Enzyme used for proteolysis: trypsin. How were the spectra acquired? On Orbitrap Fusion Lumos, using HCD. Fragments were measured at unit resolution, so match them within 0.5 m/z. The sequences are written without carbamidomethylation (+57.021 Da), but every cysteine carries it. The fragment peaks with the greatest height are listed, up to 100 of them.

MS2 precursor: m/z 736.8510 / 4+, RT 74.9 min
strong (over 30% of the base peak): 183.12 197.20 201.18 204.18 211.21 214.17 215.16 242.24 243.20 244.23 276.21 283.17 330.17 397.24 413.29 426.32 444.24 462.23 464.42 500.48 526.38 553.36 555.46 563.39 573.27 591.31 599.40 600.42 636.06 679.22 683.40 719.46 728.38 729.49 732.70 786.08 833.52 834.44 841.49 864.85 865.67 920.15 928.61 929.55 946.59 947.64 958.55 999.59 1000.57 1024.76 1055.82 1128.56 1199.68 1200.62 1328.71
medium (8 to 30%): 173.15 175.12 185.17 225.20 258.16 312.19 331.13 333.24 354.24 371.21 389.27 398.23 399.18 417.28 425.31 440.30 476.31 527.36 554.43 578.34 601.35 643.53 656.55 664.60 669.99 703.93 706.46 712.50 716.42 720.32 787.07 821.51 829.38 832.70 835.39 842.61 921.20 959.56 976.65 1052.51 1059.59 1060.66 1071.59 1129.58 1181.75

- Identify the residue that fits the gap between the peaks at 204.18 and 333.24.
  Measured gap 129.06 versus residue mass 129.04: a match to glutamate (E).

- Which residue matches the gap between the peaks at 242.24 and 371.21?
  The difference is 128.97, which corresponds to glutamate (E), residue mass 129.04.

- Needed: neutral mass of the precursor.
  With 1.00728 as the proton mass, (m/z − 1.00728) × 4 = 2943.375 Da.

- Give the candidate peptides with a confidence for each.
  QLEAEKM[Oxidation]ELQSALEEAEASLEHEEGK [99%]

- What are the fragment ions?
  y(2) (204.18); a(2) (214.17); b(2)-NH3 (225.20); b(2) (242.24); y(3) (333.24); b(3)-NH3 (354.24); b(3) (371.21); b(4)-NH3 (425.31); y(4) (462.23); b(5)-H2O (553.36); y(5) (599.40); y(6) (728.38); prec-H2O 4+ (732.70); y(14) 2+ (786.08); y(15) 2+ (821.51); y(7) (841.49); y(7) iso1 (842.61); y(8) (928.61); y(8) iso1 (929.55); y(18)-H2O 2+ (976.65); y(9) (999.59); y(9) iso1 (1000.57); b(19) 2+ (1052.51); b(9)-NH3 (1071.59); y(10) (1128.56); y(10) iso1 (1129.58); y(11) (1199.68); y(11) iso1 (1200.62); y(12) (1328.71)

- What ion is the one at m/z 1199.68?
  The peak at m/z 1199.68 is the ion y(11), which here means the last 11 residues (AEASLEHEEGK), charge 1+.

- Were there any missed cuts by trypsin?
  1, namely after K6.